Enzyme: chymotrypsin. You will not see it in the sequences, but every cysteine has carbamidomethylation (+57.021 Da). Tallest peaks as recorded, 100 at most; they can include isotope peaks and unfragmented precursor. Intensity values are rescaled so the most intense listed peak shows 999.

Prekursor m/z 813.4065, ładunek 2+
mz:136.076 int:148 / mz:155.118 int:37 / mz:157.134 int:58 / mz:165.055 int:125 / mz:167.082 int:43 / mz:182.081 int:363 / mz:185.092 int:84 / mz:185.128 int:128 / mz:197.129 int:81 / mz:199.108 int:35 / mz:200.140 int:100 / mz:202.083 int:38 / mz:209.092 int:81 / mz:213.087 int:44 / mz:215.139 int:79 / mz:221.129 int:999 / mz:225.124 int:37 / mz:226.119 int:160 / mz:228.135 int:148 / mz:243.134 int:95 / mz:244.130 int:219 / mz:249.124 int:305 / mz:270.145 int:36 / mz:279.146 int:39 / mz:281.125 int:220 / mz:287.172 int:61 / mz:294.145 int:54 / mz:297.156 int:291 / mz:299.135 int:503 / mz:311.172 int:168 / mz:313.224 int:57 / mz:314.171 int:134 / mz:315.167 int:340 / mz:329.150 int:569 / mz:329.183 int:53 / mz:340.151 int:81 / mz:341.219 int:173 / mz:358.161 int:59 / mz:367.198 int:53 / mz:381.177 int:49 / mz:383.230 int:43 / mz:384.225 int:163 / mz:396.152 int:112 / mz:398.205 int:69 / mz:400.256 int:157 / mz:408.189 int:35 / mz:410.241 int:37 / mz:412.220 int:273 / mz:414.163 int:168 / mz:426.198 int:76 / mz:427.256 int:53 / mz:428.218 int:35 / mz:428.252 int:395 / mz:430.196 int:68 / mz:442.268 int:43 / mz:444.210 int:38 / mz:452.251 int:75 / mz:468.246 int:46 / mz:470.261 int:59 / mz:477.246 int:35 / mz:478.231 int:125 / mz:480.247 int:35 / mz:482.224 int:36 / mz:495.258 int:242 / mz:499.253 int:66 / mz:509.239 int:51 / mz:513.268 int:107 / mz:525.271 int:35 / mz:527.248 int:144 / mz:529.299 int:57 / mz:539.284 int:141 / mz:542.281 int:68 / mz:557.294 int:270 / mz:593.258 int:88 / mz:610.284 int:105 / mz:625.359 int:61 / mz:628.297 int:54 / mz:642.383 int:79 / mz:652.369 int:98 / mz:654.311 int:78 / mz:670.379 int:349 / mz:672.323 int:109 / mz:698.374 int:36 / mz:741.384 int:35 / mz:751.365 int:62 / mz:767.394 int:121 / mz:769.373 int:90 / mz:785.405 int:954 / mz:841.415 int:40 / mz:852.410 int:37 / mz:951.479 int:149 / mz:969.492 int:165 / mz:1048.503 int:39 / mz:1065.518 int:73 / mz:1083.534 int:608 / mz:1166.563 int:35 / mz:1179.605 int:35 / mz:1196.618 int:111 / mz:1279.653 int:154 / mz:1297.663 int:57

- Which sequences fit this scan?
  1. DKAIELDPSNITFY | very high, 99%

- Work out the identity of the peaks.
  136.076: Y immonium
157.134: internal AI-CO
167.082: internal PS-H2O
182.081: y(1)
185.092: internal PS
185.128: internal AI
197.129: internal IT-H2O
200.140: internal KA
202.083: internal SN
213.087: internal DP
215.139: internal IT
221.129: internal TF-CO
225.124: internal IE-H2O
226.119: b(2)-H2O
228.135: internal NI
243.134: internal IE
244.130: b(2)
249.124: internal TF
281.125: internal PSN-H2O
287.172: a(3)
297.156: b(3)-H2O
299.135: internal PSN
311.172: internal NIT-H2O
313.224: internal KAI
314.171: internal AIE
315.167: b(3)
329.150: y(2)
329.183: internal NIT
340.151: internal ELD-H2O
358.161: internal ELD
400.256: a(4)
410.241: b(4)-H2O
412.220: internal PSNI
414.163: internal DPSN
427.256: internal AIEL
428.252: b(4)
430.196: y(3)
442.268: internal KAIE
513.268: internal PSNIT
525.271: y(4)-H2O
529.299: a(5)
539.284: b(5)-H2O
557.294: b(5)
642.383: a(6)
652.369: b(6)-H2O
670.379: b(6)
767.394: b(7)-H2O
785.405: b(7)
841.415: y(7)
951.479: b(9)-H2O
969.492: b(9)
1065.518: b(10)-H2O
1083.534: b(10)
1196.618: b(11)
1279.653: b(12)-H2O
1297.663: b(12)

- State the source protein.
  Stress-induced-phosphoprotein 1 (sti-1, O16259), residues 29 to 42.

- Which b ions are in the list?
  b2, b3, b4, b5, b6, b7, b9, b10, b11 and b12.

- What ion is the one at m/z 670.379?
  mz=670.379; ion=b(6); description=the first 6 residues (DKAIEL), charge 1+